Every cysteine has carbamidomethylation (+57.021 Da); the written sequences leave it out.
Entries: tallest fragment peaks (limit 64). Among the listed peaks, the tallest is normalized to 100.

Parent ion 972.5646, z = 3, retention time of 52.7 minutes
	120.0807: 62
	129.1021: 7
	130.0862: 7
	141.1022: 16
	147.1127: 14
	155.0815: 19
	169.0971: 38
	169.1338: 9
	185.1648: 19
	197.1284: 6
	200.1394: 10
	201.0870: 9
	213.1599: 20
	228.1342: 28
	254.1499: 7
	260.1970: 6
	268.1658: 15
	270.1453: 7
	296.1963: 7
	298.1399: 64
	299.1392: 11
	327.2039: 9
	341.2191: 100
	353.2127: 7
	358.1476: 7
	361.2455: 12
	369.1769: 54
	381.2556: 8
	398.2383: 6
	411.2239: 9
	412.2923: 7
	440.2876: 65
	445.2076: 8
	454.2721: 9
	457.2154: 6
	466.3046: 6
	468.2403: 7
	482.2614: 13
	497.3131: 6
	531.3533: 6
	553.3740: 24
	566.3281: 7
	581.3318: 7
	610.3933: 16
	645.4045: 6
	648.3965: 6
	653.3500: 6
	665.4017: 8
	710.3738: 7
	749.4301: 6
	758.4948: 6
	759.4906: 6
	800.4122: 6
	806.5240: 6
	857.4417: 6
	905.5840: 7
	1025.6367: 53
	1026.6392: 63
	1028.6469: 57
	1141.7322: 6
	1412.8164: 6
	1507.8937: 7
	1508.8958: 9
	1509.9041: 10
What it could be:
1. IVQVIGPVVDIEFPAEALPGILNAVTIK | good
Elemental formula: C137H227N31O38
Theoretical neutral mass: 2914.6783 Da
Precursor error: -2.2 ppm
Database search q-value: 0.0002
Neutral mass: 2914.672 Da
Residues whose order the peaks leave open: I1-V2, P7-V8, D10-L18, P19-N23, A24-V25
Matched peaks: 120.0807 imm. F, 129.1021 y1-H2O, 130.0862 y1-NH3, 147.1127 y1, 185.1648 a2, 213.1599 b2, 254.1499 internal GPV, 260.1970 y2, 268.1658 internal IGP, 296.1963 internal PVV, 298.1399 internal PAE, 327.2039 internal VQV, 341.2191 b3, 361.2455 y3, 369.1769 internal PAEA, 398.2383 internal QVIG, 411.2239 internal PVVD, 412.2923 a4, 440.2876 b4, 445.2076 internal EFPA, 482.2614 internal PAEAL, 531.3533 y5, 553.3740 b5, 566.3281 internal PGILNA, 610.3933 b6, 653.3500 internal PVVDIE, 806.5240 b8, 905.5840 b9, 1025.6367 y10, 1026.6392 y10 M+1

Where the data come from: The proteins were cleaved with trypsin. Spectra were acquired by HCD fragmentation; the instrument was Q Exactive HF.